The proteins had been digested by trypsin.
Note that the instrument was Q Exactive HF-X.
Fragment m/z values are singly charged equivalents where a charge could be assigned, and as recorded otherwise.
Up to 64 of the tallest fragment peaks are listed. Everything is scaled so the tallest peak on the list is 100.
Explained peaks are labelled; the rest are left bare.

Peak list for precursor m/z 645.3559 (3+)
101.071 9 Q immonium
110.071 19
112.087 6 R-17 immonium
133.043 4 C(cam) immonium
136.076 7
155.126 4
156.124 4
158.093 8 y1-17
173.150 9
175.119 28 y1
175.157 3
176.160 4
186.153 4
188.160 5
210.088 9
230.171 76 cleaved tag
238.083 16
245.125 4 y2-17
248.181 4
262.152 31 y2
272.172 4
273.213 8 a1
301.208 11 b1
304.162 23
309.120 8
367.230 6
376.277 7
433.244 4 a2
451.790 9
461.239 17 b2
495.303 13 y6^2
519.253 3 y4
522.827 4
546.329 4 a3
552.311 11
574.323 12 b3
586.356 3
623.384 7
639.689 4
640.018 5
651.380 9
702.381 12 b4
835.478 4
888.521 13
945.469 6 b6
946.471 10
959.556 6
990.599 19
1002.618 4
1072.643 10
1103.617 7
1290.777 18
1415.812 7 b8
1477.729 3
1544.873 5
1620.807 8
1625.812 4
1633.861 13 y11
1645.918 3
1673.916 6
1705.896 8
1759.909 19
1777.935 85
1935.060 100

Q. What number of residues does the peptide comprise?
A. 12 residues in total.

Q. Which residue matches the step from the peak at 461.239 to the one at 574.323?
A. Delta = 113.084; match: leucine or isoleucine (L/I) (residue mass 113.084).

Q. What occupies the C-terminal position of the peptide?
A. Arginine, symbol R.

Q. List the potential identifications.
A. [+229.1629]-AC[+57.0215]LQQDLK[+229.1629]QESR (99%)